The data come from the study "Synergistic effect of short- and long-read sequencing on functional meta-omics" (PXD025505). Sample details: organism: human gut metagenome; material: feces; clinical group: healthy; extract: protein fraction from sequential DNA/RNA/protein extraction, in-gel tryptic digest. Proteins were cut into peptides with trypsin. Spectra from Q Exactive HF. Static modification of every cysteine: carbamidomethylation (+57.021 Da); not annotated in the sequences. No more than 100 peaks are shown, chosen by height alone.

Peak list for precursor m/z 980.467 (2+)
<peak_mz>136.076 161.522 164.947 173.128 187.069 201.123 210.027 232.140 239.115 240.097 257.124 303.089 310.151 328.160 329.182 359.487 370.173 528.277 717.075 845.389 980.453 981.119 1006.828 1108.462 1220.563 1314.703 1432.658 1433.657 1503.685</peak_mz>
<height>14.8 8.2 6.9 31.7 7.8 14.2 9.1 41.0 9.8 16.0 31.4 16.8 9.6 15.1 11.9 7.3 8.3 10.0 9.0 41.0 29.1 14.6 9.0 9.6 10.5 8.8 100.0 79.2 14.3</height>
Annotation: y2 +GR (232.140), y7 (845.389), y10 +IFD (1220.563), y12 +PD (1432.658), y13 +A (1503.685), b2 +TV (201.123), b3 +Q (329.182), b5 +QA (528.277), a2 (173.128), int QQ (257.124), int QQA (328.160), y12 isotope (1433.657)
Peptide: TVQQAPDIFDFFFGDGR (highly likely)
PTMs: none | Molecular formula: C91H126N22O27 | Calculated monoisotopic mass: 1958.9163 Da | Intensity explained: 67% | Residues whose order the peaks leave open: T1-V2, P6-D7, I8-D10, F11-D15, G16-R17